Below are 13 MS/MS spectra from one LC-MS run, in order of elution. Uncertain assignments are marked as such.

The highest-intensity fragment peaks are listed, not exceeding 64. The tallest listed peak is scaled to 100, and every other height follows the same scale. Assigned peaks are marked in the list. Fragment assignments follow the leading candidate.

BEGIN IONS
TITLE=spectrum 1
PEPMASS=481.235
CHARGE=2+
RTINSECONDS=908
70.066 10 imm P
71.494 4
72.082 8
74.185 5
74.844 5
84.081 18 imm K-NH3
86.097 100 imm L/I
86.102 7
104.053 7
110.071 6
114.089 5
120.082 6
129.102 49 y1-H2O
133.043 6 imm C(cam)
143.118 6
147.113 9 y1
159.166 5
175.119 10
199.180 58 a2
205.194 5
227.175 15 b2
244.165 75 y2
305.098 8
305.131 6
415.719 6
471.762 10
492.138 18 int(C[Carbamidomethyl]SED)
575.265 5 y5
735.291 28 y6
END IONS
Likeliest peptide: IIC[Carbamidomethyl]SEDPK
Chance of being right: 0.65

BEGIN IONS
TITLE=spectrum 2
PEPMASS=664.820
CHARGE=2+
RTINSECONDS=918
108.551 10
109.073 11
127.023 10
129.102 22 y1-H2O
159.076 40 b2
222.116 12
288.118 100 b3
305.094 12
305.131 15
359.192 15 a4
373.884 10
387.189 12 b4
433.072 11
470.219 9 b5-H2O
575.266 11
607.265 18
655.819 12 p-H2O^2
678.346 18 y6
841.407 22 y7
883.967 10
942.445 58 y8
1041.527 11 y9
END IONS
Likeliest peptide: TGEVTYSTQTNK
Chance of being right: 0.90
PTMs: none
Molecular formula: C55H89N15O23
Bond coverage: 5 of 11
Order not shown by the fragments: T1-G2, S7-K12

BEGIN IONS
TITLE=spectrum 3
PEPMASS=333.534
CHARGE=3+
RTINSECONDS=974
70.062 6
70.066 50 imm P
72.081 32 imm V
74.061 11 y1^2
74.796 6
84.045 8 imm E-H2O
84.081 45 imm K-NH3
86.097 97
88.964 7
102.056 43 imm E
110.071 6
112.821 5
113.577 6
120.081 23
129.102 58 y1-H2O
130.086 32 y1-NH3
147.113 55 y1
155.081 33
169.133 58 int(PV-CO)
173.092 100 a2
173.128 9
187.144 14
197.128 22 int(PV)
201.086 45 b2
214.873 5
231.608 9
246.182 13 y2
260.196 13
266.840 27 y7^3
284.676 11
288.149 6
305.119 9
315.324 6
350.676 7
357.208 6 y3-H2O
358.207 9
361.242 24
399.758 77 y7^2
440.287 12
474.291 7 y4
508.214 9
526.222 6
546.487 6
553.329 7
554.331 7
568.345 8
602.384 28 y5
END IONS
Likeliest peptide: AEPVKVEVK
Chance of being right: 0.80

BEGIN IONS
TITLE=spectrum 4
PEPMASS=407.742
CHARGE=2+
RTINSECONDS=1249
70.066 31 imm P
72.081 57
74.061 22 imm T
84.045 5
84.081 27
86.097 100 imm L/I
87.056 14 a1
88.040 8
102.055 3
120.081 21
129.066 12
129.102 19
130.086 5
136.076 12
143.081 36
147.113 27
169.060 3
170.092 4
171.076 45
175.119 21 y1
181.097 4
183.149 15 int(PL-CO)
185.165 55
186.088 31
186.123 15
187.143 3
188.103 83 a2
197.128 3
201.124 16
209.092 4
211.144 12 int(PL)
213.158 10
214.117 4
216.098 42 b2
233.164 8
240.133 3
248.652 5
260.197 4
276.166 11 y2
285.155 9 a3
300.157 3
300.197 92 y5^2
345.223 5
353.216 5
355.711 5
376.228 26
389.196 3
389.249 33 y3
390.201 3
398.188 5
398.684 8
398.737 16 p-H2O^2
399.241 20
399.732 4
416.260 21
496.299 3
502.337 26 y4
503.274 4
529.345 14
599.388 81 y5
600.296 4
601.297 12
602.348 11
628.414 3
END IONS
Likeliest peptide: NTPLLTR
Chance of being right: 0.75

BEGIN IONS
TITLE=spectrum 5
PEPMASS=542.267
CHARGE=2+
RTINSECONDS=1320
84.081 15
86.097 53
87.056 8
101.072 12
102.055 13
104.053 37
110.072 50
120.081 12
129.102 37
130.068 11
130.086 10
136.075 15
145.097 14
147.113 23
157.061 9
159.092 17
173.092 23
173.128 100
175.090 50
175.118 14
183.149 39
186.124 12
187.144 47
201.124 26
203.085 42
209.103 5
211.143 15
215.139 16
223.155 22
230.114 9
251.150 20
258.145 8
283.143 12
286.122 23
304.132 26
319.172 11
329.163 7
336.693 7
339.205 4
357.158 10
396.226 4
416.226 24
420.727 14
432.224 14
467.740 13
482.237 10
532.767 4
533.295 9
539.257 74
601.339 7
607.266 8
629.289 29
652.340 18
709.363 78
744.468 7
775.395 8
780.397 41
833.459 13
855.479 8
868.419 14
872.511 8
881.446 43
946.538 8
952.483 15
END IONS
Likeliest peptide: no peptide assigned

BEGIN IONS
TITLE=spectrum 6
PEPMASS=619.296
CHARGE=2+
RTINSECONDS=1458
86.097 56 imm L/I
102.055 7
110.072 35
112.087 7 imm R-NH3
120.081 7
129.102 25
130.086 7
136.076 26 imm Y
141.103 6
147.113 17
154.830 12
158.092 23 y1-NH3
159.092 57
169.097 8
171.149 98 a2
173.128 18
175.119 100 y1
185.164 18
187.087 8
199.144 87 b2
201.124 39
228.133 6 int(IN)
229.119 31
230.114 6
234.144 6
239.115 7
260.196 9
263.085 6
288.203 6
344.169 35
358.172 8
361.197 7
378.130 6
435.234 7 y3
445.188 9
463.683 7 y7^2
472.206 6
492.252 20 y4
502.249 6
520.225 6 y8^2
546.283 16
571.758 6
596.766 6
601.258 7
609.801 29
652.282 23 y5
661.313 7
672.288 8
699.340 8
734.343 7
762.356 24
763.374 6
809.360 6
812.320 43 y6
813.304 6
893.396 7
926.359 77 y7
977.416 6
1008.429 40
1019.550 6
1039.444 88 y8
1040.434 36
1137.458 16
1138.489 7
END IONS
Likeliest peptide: VVINC[Carbamidomethyl]C[Carbamidomethyl]GPYR
Chance of being right: 0.98
PTMs: carbamidomethylation on C5 and carbamidomethylation on C6
Molecular formula: C52H84N16O15S2
Bond coverage: 7 of 9
Order not shown by the fragments: P8-Y9

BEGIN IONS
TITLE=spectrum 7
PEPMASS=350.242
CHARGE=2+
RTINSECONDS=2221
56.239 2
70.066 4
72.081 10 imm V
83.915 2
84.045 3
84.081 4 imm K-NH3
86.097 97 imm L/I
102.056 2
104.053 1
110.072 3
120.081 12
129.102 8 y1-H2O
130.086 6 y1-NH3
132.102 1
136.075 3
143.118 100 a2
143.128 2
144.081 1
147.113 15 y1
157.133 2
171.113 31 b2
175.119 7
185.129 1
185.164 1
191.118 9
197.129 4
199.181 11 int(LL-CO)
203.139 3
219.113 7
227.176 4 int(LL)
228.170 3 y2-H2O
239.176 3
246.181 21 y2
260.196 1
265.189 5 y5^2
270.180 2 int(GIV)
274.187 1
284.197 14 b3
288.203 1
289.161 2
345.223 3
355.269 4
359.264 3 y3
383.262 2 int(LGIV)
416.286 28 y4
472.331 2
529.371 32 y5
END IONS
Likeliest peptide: GLLGIVK
Chance of being right: 0.80

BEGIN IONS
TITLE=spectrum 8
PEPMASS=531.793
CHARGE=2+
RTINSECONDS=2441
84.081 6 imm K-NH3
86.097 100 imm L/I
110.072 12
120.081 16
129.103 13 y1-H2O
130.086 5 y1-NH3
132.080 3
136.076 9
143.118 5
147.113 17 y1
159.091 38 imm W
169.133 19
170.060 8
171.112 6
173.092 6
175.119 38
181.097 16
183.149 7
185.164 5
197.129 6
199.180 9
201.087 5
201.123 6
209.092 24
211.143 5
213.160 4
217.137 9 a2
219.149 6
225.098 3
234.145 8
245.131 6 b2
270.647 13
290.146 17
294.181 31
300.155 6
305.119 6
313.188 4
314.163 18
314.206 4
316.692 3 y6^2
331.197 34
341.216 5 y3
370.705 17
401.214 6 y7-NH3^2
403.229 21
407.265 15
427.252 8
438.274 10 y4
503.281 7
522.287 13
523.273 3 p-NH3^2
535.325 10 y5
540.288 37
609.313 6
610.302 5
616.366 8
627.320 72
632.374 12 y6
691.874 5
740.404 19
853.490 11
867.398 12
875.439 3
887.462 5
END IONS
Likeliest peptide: LMWPPPPPK
Chance of being right: 0.90
PTMs: none
Molecular formula: C53H79N11O10S
Bond coverage: 6 of 8
Order not shown by the fragments: L1-M2

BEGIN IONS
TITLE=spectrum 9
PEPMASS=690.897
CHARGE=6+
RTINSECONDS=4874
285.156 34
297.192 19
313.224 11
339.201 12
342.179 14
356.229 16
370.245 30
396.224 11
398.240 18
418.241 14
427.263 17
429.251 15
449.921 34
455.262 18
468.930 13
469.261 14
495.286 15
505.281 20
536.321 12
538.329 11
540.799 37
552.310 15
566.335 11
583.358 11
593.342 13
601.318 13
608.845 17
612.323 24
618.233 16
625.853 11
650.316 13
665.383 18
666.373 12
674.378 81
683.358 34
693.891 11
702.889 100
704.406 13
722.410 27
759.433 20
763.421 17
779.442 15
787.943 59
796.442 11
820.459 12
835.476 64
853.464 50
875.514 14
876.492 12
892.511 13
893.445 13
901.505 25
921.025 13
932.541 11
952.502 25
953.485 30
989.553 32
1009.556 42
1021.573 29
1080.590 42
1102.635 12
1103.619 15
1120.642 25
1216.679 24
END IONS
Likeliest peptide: unassigned

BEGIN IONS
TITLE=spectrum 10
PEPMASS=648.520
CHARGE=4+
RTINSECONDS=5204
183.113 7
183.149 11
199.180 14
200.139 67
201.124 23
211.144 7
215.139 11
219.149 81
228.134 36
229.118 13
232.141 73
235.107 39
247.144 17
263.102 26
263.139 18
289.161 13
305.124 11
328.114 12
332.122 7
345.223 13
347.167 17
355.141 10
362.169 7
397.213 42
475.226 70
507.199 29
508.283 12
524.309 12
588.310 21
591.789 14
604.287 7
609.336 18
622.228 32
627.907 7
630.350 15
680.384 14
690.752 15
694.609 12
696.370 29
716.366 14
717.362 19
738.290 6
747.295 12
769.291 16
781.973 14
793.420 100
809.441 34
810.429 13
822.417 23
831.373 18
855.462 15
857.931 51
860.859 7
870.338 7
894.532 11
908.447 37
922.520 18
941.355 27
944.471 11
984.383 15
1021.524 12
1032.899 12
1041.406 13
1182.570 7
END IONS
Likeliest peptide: unidentified

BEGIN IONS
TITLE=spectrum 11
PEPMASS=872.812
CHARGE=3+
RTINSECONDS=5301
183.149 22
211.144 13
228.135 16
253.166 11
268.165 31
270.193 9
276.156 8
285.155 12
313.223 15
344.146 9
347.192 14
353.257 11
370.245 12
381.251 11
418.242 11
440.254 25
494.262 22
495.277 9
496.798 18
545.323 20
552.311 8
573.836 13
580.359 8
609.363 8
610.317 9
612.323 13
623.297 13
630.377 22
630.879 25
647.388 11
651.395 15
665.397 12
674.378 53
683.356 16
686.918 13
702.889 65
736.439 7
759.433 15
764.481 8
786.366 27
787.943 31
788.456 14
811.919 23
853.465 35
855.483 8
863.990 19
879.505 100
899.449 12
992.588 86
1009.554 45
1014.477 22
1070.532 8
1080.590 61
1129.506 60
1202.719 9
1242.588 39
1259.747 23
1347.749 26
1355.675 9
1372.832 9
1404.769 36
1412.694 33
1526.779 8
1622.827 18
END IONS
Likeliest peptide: no peptide assigned

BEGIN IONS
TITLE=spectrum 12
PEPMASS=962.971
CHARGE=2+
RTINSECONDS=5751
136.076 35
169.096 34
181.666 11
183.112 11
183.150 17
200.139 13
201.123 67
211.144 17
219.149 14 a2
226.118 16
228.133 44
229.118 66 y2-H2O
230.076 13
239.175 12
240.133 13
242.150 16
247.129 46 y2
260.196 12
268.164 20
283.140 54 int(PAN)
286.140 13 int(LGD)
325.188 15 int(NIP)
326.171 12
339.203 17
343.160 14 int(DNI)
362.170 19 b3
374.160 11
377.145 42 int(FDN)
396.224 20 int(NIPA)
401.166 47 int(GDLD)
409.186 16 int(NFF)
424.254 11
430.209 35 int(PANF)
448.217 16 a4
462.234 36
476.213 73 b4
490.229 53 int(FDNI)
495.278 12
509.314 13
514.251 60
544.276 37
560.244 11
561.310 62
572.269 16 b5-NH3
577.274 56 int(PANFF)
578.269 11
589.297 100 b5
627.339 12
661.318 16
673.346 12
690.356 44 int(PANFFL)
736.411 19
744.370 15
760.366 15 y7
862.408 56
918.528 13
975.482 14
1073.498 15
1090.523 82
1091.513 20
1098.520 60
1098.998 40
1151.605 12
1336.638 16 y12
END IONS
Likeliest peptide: VFDNIPANFFLGDLDLD
Chance of being right: 0.85
PTMs: none
Molecular formula: C90H129N19O28
Bond coverage: 5 of 16
Order not shown by the fragments: V1-D3, P6-F10, L11-D15, L16-D17

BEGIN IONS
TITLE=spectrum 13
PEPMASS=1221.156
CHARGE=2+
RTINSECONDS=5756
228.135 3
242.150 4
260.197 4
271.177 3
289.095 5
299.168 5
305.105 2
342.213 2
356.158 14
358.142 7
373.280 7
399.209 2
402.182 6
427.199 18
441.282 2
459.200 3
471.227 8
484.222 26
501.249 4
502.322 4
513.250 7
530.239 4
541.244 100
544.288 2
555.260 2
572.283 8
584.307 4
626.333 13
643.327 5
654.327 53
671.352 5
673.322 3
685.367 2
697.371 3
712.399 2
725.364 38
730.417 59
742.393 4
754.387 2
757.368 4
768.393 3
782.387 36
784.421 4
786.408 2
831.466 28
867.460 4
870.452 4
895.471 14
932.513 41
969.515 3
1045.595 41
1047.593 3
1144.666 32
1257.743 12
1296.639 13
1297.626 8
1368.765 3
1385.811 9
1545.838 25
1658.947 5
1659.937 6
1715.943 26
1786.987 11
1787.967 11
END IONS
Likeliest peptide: no reliable match

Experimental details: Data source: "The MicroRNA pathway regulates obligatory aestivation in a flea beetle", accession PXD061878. Taxon: Psylliodes chrysocephalus. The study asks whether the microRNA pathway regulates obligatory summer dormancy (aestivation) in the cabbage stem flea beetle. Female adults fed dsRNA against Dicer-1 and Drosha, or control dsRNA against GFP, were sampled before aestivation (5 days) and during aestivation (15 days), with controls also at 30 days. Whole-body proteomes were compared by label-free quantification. The sample: material: whole body, adult females (pool of 4). The peptides come from proteins digested with trypsin. Mass spectrometer Q Exactive, fragmentation HCD.